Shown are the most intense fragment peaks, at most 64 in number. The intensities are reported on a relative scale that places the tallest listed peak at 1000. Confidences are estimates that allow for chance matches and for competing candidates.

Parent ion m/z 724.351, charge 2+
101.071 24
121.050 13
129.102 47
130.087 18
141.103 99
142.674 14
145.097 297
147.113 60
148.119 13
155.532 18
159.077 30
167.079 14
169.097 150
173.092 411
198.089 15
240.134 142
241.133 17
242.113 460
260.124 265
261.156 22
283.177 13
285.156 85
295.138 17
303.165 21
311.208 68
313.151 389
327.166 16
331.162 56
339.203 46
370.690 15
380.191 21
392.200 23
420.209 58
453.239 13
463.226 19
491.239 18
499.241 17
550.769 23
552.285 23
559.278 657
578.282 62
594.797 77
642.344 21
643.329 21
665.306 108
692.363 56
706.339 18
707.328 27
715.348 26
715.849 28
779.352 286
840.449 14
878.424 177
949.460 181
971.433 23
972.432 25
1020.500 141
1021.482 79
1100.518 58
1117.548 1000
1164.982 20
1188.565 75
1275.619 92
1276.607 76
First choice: TASAPAAVNSSASADK
Estimated confidence: 0.99
Other contenders: none in contention
Modifications: none
Formula: C58H98N18O25
Calculated mass: 1446.6951 Da
Matched intensity: 87%
Bond coverage: 11 of 15
Protein's organism: Homo sapiens
Measured neutral mass: 1446.687 Da
Matched peaks: y1-H2O = 129.102; y1-NH3 = 130.087; internal AP-CO = 141.103; a2 = 145.097; y1 = 147.113; internal AS = 159.077; internal AP = 169.097; b2 = 173.092; internal APA = 240.134; b3-H2O = 242.113; b3 = 260.124; internal AVN = 285.156; a4 = 303.165; b4-H2O = 313.151; internal ASAP = 327.166; b4 = 331.162; internal PAAV = 339.203; y4 = 420.209; y12-NH3^2 = 550.769; y12^2 = 559.278; y6 = 578.282; y13^2 = 594.797; y7 = 665.306; precursor-H2O^2 = 715.348; precursor-NH3^2 = 715.849; y8 = 779.352; y9 = 878.424; y10 = 949.460; y11 = 1020.500; y12-NH3 = 1100.518; y12 = 1117.548; y14 = 1275.619

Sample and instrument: The sample originates from Homo sapiens. Sample details: method: Q Exactive, LC-MS/MS. Tandem mass spectra were obtained by HCD.